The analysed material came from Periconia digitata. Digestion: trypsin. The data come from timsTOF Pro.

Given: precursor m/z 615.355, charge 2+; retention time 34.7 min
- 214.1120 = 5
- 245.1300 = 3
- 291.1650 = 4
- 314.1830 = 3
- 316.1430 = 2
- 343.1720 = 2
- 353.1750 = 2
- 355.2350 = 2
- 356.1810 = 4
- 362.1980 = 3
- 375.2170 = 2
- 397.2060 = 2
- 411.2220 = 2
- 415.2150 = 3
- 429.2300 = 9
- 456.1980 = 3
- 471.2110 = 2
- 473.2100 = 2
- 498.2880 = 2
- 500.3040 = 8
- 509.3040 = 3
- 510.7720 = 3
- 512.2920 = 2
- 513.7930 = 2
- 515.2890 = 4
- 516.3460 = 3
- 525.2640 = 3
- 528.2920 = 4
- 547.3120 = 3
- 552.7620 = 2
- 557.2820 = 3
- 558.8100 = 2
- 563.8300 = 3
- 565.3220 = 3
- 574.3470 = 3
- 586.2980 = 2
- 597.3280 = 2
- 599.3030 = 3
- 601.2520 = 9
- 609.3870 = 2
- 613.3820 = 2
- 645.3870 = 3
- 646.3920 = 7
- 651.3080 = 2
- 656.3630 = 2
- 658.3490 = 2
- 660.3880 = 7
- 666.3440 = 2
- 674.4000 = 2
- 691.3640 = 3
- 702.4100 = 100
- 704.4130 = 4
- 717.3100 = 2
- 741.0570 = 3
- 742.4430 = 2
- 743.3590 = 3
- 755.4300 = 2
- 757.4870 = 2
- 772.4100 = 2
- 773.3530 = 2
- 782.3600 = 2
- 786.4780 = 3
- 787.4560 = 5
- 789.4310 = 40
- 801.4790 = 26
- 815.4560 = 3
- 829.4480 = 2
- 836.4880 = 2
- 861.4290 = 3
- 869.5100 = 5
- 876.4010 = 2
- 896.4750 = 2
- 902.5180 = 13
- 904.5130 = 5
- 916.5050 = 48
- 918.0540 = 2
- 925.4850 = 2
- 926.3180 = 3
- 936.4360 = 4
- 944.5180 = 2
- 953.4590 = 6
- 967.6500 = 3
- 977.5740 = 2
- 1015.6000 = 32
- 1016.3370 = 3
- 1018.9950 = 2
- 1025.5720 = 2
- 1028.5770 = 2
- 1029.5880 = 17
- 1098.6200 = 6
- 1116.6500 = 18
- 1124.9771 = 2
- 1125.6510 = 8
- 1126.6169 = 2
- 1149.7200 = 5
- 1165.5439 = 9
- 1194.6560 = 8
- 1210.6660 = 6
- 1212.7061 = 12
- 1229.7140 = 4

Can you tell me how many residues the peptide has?
Number of residues: 13.

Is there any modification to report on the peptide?
None to report.

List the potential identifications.
LSLDVGALVAGSK
Confidence in the match: 0.99

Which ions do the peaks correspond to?
y8	702.4100
y10	916.5050
y9	801.4790
y11	1029.5880
b4	429.2300
a5	500.3040
y12-18	1098.6200
y11(2+)	515.2890
y3	291.1650
b5	528.2920
int SLDV	415.2150
y7	645.3870
y4	362.1980
y6	574.3470
b4-18	411.2220
y12(2+)	558.8100
b7	656.3630

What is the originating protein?
Clp R domain-containing protein (PDIGIT_LOCUS9570, A0A9W4XPY2), residues 252 to 264.

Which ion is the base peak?
Peak m/z 702.4100 -> y8: the last 8 residues (GALVAGSK), charge 1+.

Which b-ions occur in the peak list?
b4, b5 and b7.

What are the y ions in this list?
y3, y4, y6, y7, y8, y9, y10, y11 and y12.